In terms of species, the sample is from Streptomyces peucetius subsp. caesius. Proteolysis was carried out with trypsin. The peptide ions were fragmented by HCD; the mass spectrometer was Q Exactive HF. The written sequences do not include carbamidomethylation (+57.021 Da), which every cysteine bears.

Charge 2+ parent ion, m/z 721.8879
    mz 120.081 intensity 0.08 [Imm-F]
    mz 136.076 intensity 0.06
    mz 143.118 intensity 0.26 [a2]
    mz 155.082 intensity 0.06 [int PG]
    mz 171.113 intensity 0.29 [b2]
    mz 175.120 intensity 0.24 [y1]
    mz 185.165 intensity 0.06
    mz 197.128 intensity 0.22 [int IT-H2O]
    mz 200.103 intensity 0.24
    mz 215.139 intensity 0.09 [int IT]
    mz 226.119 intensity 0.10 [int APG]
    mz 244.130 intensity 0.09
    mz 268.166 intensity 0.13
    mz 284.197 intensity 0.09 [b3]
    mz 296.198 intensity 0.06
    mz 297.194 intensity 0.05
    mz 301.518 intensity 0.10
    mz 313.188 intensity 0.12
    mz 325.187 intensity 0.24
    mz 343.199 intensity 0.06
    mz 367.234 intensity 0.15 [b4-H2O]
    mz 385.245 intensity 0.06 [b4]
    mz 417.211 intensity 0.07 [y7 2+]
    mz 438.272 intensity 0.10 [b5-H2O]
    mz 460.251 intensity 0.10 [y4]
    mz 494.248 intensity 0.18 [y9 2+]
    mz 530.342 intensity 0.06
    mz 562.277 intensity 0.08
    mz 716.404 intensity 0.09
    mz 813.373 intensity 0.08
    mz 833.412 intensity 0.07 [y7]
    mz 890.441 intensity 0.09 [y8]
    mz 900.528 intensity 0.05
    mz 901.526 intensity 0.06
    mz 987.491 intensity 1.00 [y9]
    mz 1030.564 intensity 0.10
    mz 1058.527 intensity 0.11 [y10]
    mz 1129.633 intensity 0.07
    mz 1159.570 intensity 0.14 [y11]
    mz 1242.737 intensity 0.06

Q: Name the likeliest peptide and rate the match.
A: AVITAPGPFEGLDR
P(correct): 99%

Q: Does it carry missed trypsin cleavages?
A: No site was missed.

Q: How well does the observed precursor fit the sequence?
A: The m/z should be 721.8855 in theory, so the error is +3.3 ppm.